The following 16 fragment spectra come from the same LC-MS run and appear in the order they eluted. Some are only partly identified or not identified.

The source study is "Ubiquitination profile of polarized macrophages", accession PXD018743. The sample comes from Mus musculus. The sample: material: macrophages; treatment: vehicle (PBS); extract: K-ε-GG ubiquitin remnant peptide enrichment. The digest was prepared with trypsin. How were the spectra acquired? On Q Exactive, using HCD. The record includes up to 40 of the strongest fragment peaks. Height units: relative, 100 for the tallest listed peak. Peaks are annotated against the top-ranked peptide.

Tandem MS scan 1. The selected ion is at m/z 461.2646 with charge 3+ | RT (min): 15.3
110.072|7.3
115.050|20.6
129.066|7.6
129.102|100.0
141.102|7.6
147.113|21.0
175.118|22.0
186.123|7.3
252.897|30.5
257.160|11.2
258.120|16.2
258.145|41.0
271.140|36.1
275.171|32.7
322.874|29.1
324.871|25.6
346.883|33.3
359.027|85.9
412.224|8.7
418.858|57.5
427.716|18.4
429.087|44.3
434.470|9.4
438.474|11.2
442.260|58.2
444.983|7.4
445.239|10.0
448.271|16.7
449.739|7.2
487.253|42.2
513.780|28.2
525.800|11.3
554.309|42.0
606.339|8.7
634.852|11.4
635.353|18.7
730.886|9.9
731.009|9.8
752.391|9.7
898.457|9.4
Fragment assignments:
129.102 → y1-H2O+
147.113 → y1+
257.160 → y2-H2O+
258.145 → y2-NH3+
275.171 → y2+
448.271 → b7++
449.739 → y8++
487.253 → y4+
513.780 → y9++
554.309 → b9++
634.852 → y10++
898.457 → y8+
Hits:
#1 IK(gg)KPEGKPDQK, 85%
#2 IKKPEGK(gg)PDQK, 10%
Modifications: a diglycine remnant of ubiquitin on K2
Monoisotopic mass: 1380.7725 Da
Order not shown by the fragments: P4-K7, P8-D9

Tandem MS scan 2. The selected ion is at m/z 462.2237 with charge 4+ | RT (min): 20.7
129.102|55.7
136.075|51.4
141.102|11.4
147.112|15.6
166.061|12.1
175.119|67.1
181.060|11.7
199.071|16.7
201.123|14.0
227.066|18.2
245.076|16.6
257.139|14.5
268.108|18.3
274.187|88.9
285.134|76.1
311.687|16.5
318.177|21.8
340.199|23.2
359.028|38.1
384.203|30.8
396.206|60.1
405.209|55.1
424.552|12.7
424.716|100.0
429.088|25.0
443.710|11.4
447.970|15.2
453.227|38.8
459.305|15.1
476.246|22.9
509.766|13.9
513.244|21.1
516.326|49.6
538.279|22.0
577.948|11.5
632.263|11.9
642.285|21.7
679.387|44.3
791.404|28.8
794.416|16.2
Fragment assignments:
129.102 → y1-H2O+
147.112 → y1+
257.139 → a2+
285.134 → b2+
318.177 → y3+
384.203 → b3+
405.209 → y4+
476.246 → y5+
509.766 → y9++
513.244 → b4+
538.279 → y10++
642.285 → b5+
Hits:
#1 FHVEEEGK(gg)GKDASGNK, 65%
#2 FHVEEEGKGK(gg)DASGNK, 35%
Organism: Mus musculus

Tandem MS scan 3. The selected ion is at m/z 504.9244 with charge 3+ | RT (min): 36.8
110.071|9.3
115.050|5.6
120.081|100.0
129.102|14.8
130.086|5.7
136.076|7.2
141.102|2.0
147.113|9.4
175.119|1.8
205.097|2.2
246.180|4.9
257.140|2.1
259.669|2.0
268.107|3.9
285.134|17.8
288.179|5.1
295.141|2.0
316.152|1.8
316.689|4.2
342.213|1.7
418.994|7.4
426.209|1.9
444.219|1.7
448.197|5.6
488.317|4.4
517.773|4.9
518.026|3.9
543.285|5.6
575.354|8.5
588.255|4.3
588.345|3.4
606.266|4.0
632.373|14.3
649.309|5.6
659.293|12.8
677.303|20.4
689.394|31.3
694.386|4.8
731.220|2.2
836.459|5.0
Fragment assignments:
110.071 → immonium H
115.050 → internal-GG
120.081 → immonium F
129.102 → y1-H2O+
130.086 → y1-NH3+
136.076 → immonium Y
147.113 → y1+
205.097 → internal-FG
246.180 → y2+
257.140 → a2+
285.134 → b2+
288.179 → y4++
316.689 → y5++
342.213 → internal-K(gg)V
444.219 → internal-GGSK(gg)
448.197 → b3+
488.317 → y3+
575.354 → y4+
588.255 → b5-H2O+
606.266 → b5+
632.373 → y5+
649.309 → a6+
659.293 → b6-H2O+
677.303 → b6+
689.394 → y6+
836.459 → y7+
Hits:
#1 FHYGTAFGGSK(gg)VK, 99%
Modifications: a diglycine remnant of ubiquitin on K11
Monoisotopic mass: 1511.7521 Da
Organism: Mus musculus
Order not shown by the fragments: F1-H2, G4-T5

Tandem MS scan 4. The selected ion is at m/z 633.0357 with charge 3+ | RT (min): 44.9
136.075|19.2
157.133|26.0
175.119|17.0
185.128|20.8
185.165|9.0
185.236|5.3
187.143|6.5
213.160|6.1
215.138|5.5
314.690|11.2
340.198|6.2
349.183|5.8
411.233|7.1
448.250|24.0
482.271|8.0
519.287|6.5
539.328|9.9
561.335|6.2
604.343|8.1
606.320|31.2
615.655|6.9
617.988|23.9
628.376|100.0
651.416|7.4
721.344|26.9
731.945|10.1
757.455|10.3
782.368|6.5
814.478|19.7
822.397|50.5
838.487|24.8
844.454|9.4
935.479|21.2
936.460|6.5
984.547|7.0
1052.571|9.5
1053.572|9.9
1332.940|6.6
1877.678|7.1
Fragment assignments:
136.075 → immonium Y
157.133 → a2+
185.128 → b2+
314.690 → y5++
411.233 → internal-PK(gg)A
482.271 → internal-PK(gg)AA
628.376 → y5+
651.416 → b6+
814.478 → b7+
984.547 → y8+
Hits:
#1 AIIKPQYVDQIPK(gg)AAK, 75%
#2 AIIKPQYVDQIPKAAK(gg), 15%
Organism: Mus musculus

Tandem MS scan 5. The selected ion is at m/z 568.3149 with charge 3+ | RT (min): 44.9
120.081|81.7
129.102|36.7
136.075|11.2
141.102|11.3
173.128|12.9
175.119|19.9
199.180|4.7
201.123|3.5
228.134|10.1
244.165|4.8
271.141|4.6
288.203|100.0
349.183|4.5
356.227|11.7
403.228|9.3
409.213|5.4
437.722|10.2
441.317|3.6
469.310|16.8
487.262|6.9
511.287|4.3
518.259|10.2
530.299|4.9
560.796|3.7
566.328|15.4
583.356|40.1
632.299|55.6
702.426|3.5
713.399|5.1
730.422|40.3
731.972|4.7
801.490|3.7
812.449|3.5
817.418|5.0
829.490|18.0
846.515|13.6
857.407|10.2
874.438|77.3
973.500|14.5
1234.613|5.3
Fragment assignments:
120.081 → immonium F
175.119 → y1+
228.134 → internal-IN
288.203 → y2+
356.227 → b4+
403.228 → y3+
437.722 → y6++
441.317 → a5+
469.310 → b5+
487.262 → y7++
518.259 → y4+
560.796 → y8++
566.328 → b6-NH3+
583.356 → b6+
632.299 → y5+
702.426 → a7+
713.399 → b7-NH3+
730.422 → b7+
829.490 → b8+
857.407 → y6-NH3+
874.438 → y6+
973.500 → y7+
1234.613 → y9+
Hits:
#1 KGVAINFVK(gg)NDDIR, 99%
Modifications: a diglycine remnant of ubiquitin on K9
Monoisotopic mass: 1701.9162 Da
Order not shown by the fragments: K1-A4

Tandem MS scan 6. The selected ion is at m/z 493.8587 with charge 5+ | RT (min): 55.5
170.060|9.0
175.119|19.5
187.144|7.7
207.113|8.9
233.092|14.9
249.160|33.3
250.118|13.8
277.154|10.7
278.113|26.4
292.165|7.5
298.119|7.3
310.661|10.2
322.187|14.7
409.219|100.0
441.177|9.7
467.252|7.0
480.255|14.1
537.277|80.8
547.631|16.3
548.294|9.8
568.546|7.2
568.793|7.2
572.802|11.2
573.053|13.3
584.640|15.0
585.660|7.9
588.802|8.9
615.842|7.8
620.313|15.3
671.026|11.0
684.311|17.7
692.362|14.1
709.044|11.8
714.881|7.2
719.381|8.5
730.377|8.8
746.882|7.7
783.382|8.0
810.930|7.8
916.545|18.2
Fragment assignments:
175.119 → y1+
249.160 → a2+
250.118 → internal-YN-CO
277.154 → b2+
278.113 → internal-YN
292.165 → internal-YK
322.187 → y2+
409.219 → y3+
441.177 → internal-YNY
480.255 → y4+
537.277 → y5+
620.313 → y6-CH4SO+
684.311 → y6+
692.362 → y17+++
714.881 → y13-CH4SO++
719.381 → y7-CH4SO+
730.377 → y18+++
746.882 → y13++
783.382 → y7+
810.930 → y14++
Hits:
#1 IYNYYKKFGYKTIVM(ox)GASFR, 99%
Modifications: oxidation on M15
Monoisotopic mass: 2464.2613 Da
Organism: Mus musculus
Order not shown by the fragments: I1-Y2, Y4-K6, F8-I13

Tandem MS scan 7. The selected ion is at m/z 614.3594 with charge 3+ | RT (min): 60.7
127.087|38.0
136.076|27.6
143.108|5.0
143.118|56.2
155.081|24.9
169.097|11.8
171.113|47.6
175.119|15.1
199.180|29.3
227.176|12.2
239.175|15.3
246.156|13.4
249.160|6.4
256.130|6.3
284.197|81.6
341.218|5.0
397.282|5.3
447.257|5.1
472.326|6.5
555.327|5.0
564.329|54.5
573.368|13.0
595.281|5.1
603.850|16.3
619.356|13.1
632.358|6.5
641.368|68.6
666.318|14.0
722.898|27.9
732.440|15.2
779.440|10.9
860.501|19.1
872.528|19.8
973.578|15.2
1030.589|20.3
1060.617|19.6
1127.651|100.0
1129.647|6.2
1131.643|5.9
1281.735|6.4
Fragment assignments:
127.087 → internal-GP-CO
136.076 → immonium Y
143.118 → a2+
155.081 → internal-GP
171.113 → b2+
175.119 → y1+
199.180 → internal-IL-CO
227.176 → internal-IL
246.156 → y2+
256.130 → internal-PGT
284.197 → b3+
397.282 → b4+
447.257 → internal-LLYG
472.326 → y4+
555.327 → y10-H2O++
564.329 → y10++
573.368 → y5+
603.850 → y11-H2O++
632.358 → y12-H2O++
641.368 → y12++
722.898 → y13++
779.440 → y14++
872.528 → y7+
973.578 → y8+
1030.589 → y9+
1127.651 → y10+
1281.735 → y12+
Hits:
#1 GILLYGPPGTGK(gg)TLIAR, 99%
Modifications: a diglycine remnant of ubiquitin on K12
Monoisotopic mass: 1840.0571 Da
Organism: Mus musculus
Order not shown by the fragments: G1-I2, G6-P7, G11-K12

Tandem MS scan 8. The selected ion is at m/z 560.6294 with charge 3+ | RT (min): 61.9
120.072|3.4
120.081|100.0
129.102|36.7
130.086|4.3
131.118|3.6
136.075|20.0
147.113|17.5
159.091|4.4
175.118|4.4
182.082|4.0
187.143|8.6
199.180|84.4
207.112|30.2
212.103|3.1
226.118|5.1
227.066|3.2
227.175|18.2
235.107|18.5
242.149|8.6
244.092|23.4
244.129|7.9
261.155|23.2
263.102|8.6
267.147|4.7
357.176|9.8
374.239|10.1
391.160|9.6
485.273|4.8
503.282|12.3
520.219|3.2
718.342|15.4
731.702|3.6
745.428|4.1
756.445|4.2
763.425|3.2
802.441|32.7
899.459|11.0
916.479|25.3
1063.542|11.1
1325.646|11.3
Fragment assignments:
120.081 → immonium F
129.102 → y1-H2O+
130.086 → y1-NH3+
147.113 → y1+
199.180 → a2+
227.175 → b2+
235.107 → internal-DF-CO
242.149 → internal-LQ
244.092 → internal-QD
244.129 → y2-NH3+
261.155 → y2+
263.102 → internal-DF
357.176 → internal-LQD
374.239 → y3+
391.160 → internal-QDF
485.273 → y4-H2O+
503.282 → y4+
802.441 → y6+
899.459 → y7-NH3+
916.479 → y7+
1063.542 → y8+
1325.646 → y10+
Hits:
#1 LLQDFFNGK(gg)ELNK, 99%
Modifications: a diglycine remnant of ubiquitin on K9
Monoisotopic mass: 1678.8679 Da
Order not shown by the fragments: D4-F5, G8-K9

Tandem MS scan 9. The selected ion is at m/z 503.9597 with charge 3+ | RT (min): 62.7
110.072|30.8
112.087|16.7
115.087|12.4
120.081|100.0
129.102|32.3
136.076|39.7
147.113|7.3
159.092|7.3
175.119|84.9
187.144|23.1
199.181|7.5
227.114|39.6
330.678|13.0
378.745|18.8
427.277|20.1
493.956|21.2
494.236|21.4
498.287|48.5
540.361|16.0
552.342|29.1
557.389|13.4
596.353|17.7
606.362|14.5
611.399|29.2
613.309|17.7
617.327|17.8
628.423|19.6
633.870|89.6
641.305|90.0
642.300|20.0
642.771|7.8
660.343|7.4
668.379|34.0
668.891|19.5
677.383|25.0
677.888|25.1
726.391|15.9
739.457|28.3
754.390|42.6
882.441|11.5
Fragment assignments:
112.087 → immonium R-NH3
120.081 → immonium F
136.076 → immonium Y
175.119 → y1+
227.114 → b2-NH3+
378.745 → y6++
427.277 → y3-NH3+
494.236 → b4+
498.287 → parent-NH3+++
540.361 → y4-NH3+
552.342 → y9++
557.389 → y4+
611.399 → y5-NH3+
613.309 → a5+
628.423 → y5+
633.870 → y10++
641.305 → b5+
668.379 → b11++
726.391 → a6+
739.457 → y6-NH3+
754.390 → b6+
882.441 → b7+
Hits:
#1 SRYSFIQALIRR, 99%
Modifications: none
Monoisotopic mass: 1508.8576 Da
Organism: Mus musculus
Order not shown by the fragments: S1-R2, L9-R11

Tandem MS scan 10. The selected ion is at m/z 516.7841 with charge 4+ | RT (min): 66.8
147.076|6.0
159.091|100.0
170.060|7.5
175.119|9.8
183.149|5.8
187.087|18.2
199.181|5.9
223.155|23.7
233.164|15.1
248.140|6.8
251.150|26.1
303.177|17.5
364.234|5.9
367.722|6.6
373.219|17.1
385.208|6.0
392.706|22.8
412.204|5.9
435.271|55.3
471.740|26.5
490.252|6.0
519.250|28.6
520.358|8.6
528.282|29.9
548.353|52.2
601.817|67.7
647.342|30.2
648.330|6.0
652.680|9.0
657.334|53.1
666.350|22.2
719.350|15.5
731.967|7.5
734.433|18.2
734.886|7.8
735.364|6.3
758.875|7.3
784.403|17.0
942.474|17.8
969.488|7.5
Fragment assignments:
159.091 → immonium W
175.119 → y1+
223.155 → a2+
251.150 → b2+
303.177 → y2+
364.234 → b3+
367.722 → b6++
392.706 → y6++
435.271 → b4+
471.740 → y8++
519.250 → y4+
520.358 → a5+
528.282 → y9++
548.353 → b5+
601.817 → y10++
647.342 → y5+
657.334 → y11-NH3++
734.433 → b6+
784.403 → y6+
942.474 → y8+
Hits:
#1 HIIALWQFLSAHKSEQR, 99%
Modifications: none
Monoisotopic mass: 2063.1065 Da
Order not shown by the fragments: H1-I2, S10-A11, S14-E15

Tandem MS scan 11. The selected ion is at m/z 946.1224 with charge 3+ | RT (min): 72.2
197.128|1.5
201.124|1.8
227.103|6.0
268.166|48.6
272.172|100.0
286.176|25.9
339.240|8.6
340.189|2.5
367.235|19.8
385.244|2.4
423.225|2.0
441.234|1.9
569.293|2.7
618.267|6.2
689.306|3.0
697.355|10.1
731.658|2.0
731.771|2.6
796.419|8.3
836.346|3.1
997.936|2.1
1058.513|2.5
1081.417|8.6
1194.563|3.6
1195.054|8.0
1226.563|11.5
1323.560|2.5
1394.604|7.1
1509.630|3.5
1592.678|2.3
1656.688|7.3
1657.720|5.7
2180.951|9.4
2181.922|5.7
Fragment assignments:
197.128 → internal-VP
201.124 → internal-TV
227.103 → internal-PE
268.166 → b3-H2O+
272.172 → y2+
286.176 → b3+
340.189 → internal-PEL
367.235 → b4-H2O+
385.244 → b4+
441.234 → internal-PELT
569.293 → internal-PELTQ
618.267 → y5+
689.306 → y6+
697.355 → internal-PELTQQ
836.346 → y7+
997.936 → y16-NH3++
1081.417 → y9+
1194.563 → y20-CH4SO++
1226.563 → y20++
1323.560 → y10+
1394.604 → y11+
1509.630 → y12+
1656.688 → y13+
Hits:
#1 ALTVPELTQQVFDAK(gg)NMM(ox)AAC(cam)DPR, 80%
#2 ALTVPELTQQVFDAK(gg)NM(ox)MAAC(cam)DPR, 5%
Organism: Mus musculus

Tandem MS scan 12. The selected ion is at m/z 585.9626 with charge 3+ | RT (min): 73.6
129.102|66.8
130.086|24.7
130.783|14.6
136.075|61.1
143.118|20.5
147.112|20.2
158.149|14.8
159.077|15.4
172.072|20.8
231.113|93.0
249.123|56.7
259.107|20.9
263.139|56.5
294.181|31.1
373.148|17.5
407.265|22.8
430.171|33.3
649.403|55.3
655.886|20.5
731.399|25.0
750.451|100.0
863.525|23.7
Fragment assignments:
129.102 → y1-H2O+
130.086 → y1-NH3+
147.112 → y1+
172.072 → internal-NG
249.123 → a2+
259.107 → b2-H2O+
294.181 → y2+
373.148 → b3-H2O+
407.265 → y3+
430.171 → b4-H2O+
649.403 → y4+
750.451 → y5+
Hits:
#1 EFNGLGDC(cam)LTK(gg)IFK, 90%
Modifications: carbamidomethylation on C8 and a diglycine remnant of ubiquitin on K11
Monoisotopic mass: 1754.8662 Da
Organism: Mus musculus
Order not shown by the fragments: E1-L9

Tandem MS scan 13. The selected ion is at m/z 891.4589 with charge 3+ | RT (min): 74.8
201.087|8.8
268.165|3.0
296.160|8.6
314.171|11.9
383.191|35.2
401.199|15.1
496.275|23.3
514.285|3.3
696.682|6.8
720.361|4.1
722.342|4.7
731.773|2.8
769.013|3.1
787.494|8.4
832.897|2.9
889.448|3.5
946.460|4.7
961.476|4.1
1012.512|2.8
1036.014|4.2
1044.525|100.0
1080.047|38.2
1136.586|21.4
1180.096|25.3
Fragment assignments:
201.087 → b2+
268.165 → internal-APV
296.160 → b3-H2O+
314.171 → b3+
383.191 → b4-H2O+
401.199 → b4+
496.275 → b5-H2O+
514.285 → b5+
832.897 → y14++
889.448 → y15++
946.460 → y16++
961.476 → y8+
1036.014 → y18-NH3++
1044.525 → y18++
1080.047 → y19++
1136.586 → y20++
1180.096 → y21++
Hits:
#1 (ac)-ASLSLAPVNIFK(gg)AGADEERAETAR, 90%
Modifications: acetylation on the N-terminus and a diglycine remnant of ubiquitin on K12
Monoisotopic mass: 2671.3566 Da
Organism: Mus musculus
Order not shown by the fragments: A1-S2, P7-V8, F11-D16, E17-R24

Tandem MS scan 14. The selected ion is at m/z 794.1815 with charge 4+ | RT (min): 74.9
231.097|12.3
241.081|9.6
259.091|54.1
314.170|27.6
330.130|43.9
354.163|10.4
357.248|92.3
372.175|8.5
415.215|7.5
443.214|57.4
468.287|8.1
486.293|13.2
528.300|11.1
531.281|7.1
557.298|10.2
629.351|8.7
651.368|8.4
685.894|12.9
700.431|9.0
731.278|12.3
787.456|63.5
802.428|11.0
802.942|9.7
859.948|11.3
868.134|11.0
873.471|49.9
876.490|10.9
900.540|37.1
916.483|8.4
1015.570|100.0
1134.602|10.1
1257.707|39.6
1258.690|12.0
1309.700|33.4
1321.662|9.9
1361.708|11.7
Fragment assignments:
231.097 → internal-EE-CO
241.081 → internal-EE-H2O
259.091 → internal-EE
314.170 → b3+
330.130 → internal-AEE
354.163 → internal-EEL-H2O
357.248 → y3+
372.175 → internal-EEL
443.214 → b4+
468.287 → y4-H2O+
486.293 → y4+
629.351 → y10++
685.894 → y11++
700.431 → y6+
787.456 → y7+
873.471 → y23+++
900.540 → y8+
1015.570 → y9+
1257.707 → y10+
1309.700 → y23++
Hits:
#1 LAEELPSLTHLNLSGNNLK(gg)DISTLEPLK, 90%
Modifications: a diglycine remnant of ubiquitin on K19
Monoisotopic mass: 3172.6980 Da
Organism: Mus musculus
Order not shown by the fragments: L1-E3, P6-N17, T23-L24, P26-K28

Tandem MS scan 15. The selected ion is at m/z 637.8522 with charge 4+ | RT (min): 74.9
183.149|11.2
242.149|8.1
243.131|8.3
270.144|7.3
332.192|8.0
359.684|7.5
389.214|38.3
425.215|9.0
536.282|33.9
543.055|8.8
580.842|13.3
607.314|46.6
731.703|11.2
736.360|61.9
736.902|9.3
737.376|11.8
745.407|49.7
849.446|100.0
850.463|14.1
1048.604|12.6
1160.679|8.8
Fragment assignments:
242.149 → internal-LQ
243.131 → internal-LE
332.192 → y3+
389.214 → y4+
536.282 → y5+
580.842 → b9++
607.314 → y6+
736.360 → y7+
736.902 → b12-NH3++
745.407 → b12++
849.446 → y8+
1160.679 → b9+
Hits:
#1 VQHVK(gg)DIILQSNPLLEAFGNAK, 90%
Modifications: a diglycine remnant of ubiquitin on K5
Monoisotopic mass: 2547.3809 Da
Order not shown by the fragments: V1-L9, Q10-N12, P13-L14, N20-K22

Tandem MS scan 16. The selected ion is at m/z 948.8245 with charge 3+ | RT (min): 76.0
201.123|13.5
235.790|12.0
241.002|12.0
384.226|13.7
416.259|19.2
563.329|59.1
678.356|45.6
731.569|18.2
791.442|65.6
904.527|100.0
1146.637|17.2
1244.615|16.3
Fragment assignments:
201.123 → a2+
416.259 → y4+
563.329 → y5+
678.356 → y6+
791.442 → y7+
904.527 → y8+
1244.615 → y21++
Hits:
#1 DLKPSNLAVNEDC(cam)ELK(gg)ILDFGLAR, 75%
#2 DLK(gg)PSNLAVNEDC(cam)ELKILDFGLAR, 15%
Organism: Mus musculus